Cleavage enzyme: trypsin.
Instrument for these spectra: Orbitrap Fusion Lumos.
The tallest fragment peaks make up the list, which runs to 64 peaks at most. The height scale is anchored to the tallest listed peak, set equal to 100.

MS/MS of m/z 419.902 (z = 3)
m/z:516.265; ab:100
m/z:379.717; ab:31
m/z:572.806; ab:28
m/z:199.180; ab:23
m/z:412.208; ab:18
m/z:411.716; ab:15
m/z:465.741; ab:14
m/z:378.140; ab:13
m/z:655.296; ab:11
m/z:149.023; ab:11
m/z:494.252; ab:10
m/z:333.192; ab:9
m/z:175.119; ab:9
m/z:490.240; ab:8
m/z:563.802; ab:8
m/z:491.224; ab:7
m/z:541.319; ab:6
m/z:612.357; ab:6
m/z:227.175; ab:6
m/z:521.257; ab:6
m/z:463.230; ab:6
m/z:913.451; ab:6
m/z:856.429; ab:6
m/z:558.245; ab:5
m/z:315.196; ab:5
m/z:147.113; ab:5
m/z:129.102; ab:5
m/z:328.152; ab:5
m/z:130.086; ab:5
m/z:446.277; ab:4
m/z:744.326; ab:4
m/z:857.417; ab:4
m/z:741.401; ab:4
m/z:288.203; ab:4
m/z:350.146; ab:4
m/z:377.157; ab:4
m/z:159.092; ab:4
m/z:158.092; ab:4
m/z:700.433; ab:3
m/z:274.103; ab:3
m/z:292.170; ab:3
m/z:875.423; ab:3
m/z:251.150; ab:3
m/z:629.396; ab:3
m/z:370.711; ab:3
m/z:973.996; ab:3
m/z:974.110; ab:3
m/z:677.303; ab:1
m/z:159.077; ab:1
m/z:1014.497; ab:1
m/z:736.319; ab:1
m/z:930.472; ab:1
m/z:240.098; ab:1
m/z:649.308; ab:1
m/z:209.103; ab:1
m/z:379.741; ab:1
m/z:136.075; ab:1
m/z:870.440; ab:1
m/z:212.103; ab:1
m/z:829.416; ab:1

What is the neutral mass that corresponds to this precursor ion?
The expression (m/z − 1.00728) × 3 evaluates to 1256.684 Da.

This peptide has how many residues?
Number of residues: 11.

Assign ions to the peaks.
175.119	y1 +R
288.203	y2 +L
315.196	y5++ +ANR
379.717	y6++ +E
930.472	y8 +GD
465.741	y8++
516.265	y9++ +T
572.806	y10++ +I
227.175	b2 +II
158.092	y1-NH3
541.319	y4-NH3
612.357	y5-NH3
741.401	y6-NH3
370.711	y6-H2O++
856.429	y7-NH3
913.451	y8-NH3
1014.497	y9-NH3
563.802	y10-H2O++
199.180	a2
159.077	internal TG
274.103	internal TGD

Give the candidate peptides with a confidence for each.
IITGDEANRLR
Probability: 0.99
Lower-ranked matches: none close

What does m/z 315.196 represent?
m/z 315.196 is identified as y5++, representing the last 5 residues (ANRLR), charge 2+.

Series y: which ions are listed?
y1, y2, y5, y6, y8, y9 and y10.

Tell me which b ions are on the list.
b2.

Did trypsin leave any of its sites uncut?
Yes, 1: after R9.